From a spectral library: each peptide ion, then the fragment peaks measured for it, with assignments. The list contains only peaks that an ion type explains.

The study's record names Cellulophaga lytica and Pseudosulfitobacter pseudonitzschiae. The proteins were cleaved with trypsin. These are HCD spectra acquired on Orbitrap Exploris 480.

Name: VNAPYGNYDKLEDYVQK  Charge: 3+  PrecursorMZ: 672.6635
101.071;58 (imm Q)
129.102;247 (y1-H2O)
130.086;69 (y1-NH3)
136.076;174 (imm Y)
147.113;149 (y1)
158.093;72 (internal-NA-CO)
169.097;132 (internal-AP)
186.088;53 (internal-NA)
186.124;70 (a2)
197.092;139 (b2-NH3)
214.119;755 (b2)
228.135;57 (internal-VQ)
233.129;113 (internal-PY-CO)
257.161;100 (a3)
258.144;155 (y2-NH3)
261.124;55 (internal-PY)
275.172;187 (y2)
285.156;205 (b3)
374.241;74 (y3)
537.305;130 (y4)
577.946;259 (y14+++)
652.328;79 (y5)
736.358;266 (y12++)
781.373;104 (y6)
817.890;354 (y13++)
857.416;54 (y14-H2O++)
857.903;86 (y14-NH3++)
866.417;999 (y14++)
894.451;113 (y7)
901.937;407 (y15++)
958.957;112 (y16++)
1022.553;76 (y8)
1137.578;84 (y9)
1471.703;74 (y12)
ID confidence: confident, 99%